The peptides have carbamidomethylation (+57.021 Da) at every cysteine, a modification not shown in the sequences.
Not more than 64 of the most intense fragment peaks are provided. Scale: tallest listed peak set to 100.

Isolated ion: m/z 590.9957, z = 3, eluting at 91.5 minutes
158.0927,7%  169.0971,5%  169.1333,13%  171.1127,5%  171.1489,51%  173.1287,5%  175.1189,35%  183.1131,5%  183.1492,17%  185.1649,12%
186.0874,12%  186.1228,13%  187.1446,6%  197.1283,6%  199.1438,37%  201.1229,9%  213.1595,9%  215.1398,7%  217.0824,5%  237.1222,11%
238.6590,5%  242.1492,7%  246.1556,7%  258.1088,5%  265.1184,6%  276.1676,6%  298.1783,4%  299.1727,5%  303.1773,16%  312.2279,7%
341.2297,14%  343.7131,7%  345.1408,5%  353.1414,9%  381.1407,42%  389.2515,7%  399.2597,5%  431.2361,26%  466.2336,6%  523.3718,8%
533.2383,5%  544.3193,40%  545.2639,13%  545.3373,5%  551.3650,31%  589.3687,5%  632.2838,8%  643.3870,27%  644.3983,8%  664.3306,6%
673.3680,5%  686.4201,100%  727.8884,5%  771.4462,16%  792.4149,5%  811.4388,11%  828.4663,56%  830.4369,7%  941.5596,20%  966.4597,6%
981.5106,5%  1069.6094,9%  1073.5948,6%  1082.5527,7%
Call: VVISSSEQLGQVLQGAR (confident)
PTMs: none | Calculated monoisotopic mass: 1769.9636 Da | Mass error: +1.0 ppm | Bonds covered: 13 of 16 | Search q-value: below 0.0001 | Organism: Cupriavidus metallidurans
Peak assignments:
| m/z | ion |
|---|---|
| 158.0927 | y1-NH3 |
| 171.1127 | int LG |
| 171.1489 | a2 |
| 173.1287 | int IS-CO |
| 175.1189 | y1 |
| 183.1131 | int IS-H2O |
| 185.1649 | int VI-CO |
| 186.0874 | int GQ |
| 199.1438 | b2 |
| 201.1229 | int IS |
| 213.1595 | int VI |
| 217.0824 | int SE |
| 242.1492 | int QL |
| 246.1556 | y2 |
| 258.1088 | int EQ |
| 299.1727 | int QLG |
| 303.1773 | y3 |
| 312.2279 | b3 |
| 345.1408 | int SEQ |
| 399.2597 | b4 |
| 431.2361 | y4 |
| 544.3193 | y5 |
| 643.3870 | y6 |
| 771.4462 | y7 |
| 811.4388 | y8-NH3 |
| 828.4663 | y8 |
| 941.5596 | y9 |
| 1069.6094 | y10 |
Another precursor seems to contribute: RALPLPVSAPFHSSLLKPASDR, charge 4, m/z 590.59; its peaks: b3 341.2297, y5 545.2639, b5 551.3650, y10 1073.5948

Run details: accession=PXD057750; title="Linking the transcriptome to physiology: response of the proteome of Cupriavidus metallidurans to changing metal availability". The sample analysed here came from Cupriavidus metallidurans CH34. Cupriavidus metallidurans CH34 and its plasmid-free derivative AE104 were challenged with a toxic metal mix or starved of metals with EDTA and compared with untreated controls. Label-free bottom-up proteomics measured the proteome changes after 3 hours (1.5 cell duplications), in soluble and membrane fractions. Conditions of this sample: medium: Tris-buffered mineral salt medium with sodium gluconate. Digest: trypsin. Recorded with HCD fragmentation (instrument: Orbitrap Exploris 480).